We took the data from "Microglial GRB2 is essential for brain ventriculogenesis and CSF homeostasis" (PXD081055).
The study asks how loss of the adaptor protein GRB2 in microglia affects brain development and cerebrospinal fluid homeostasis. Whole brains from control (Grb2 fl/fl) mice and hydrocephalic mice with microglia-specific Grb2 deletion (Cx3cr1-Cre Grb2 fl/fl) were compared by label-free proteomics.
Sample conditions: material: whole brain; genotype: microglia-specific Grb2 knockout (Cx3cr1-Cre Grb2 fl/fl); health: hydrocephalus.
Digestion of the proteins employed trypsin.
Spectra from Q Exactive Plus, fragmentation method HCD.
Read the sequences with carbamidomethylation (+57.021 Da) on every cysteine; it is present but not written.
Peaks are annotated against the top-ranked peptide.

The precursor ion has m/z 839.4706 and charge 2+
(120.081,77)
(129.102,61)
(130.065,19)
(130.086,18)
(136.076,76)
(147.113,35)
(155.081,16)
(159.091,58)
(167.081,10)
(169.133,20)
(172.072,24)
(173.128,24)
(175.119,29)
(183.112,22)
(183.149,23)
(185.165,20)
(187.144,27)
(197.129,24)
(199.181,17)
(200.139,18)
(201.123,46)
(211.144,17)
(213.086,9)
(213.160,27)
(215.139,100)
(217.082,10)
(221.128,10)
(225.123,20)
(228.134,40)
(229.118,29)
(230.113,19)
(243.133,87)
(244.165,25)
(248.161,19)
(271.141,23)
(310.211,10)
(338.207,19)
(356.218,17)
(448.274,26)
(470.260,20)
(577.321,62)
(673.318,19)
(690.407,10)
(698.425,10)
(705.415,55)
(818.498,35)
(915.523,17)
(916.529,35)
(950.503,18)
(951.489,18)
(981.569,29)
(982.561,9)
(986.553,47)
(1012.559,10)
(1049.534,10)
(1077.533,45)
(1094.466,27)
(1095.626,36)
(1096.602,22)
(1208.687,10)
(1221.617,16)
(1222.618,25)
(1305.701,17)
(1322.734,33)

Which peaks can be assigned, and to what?
147.113 (y1 +K); 248.161 (y2 +T); 448.274 (y4 +SL); 705.415 (y7 +GTV); 818.498 (y8 +I); 981.569 (y9 +Y); 1208.687 (y11 +LN); 1322.734 (y12 +N); 243.133 (b2 +EL); 356.218 (b3 +I); 470.260 (b4 +N); 129.102 (y1-H2O); 130.086 (y1-NH3); 1305.701 (y12-NH3); 225.123 (b2-H2O); 338.207 (b3-H2O); 215.139 (a2); 136.076 (immonium Y)

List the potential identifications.
- ELINLNYIGTVSLTK	probable